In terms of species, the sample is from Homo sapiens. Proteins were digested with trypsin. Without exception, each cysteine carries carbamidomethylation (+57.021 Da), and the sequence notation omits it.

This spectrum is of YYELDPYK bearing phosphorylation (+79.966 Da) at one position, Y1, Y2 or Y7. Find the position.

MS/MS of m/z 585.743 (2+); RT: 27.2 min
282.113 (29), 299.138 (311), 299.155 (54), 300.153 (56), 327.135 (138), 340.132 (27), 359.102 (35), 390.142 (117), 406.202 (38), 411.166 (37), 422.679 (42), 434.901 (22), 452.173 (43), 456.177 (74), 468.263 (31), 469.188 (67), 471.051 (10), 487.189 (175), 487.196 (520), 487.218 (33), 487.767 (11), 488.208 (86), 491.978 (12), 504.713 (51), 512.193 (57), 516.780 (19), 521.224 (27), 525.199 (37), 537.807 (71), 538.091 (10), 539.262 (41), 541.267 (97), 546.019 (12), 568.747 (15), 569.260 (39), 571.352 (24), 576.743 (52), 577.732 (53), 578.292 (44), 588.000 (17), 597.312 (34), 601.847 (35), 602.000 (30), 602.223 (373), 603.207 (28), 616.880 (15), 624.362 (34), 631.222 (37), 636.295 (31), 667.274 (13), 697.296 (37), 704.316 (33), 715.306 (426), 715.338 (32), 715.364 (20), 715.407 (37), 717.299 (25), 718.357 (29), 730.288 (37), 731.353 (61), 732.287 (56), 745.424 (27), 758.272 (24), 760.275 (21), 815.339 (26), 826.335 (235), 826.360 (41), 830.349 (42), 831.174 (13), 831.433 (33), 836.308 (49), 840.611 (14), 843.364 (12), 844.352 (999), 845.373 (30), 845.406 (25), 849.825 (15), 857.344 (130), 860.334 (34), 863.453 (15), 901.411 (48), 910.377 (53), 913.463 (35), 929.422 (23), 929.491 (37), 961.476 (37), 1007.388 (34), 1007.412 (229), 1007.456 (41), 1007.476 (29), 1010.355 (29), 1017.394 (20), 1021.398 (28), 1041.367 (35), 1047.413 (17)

Y7 accounts for y3 at 487.196, y5 at 715.306 and y6 at 844.352, which Y2 cannot do. The fragment evidence, y3 at 487.196, y5 at 715.306 and y6 at 844.352, agrees with Y7 but not with Y1. The site turns out to be Y7: YYELDPY[+79.9663]K.

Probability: 99%
Interpreted peaks:
* 390.142 = y2
* 487.196 = y3
* 602.223 = y4
* 715.306 = y5
* 844.352 = y6
* 422.679 = y6^2+
* 1007.412 = y7
* 327.135 = b2
* 456.177 = b3
* 569.260 = b4
* 469.188 = y3-18
* 697.296 = y5-18
* 826.335 = y6-18
* 299.138 = a2
* 541.267 = a4
* 576.743 = prec-18^2+
* 521.224 = int YELD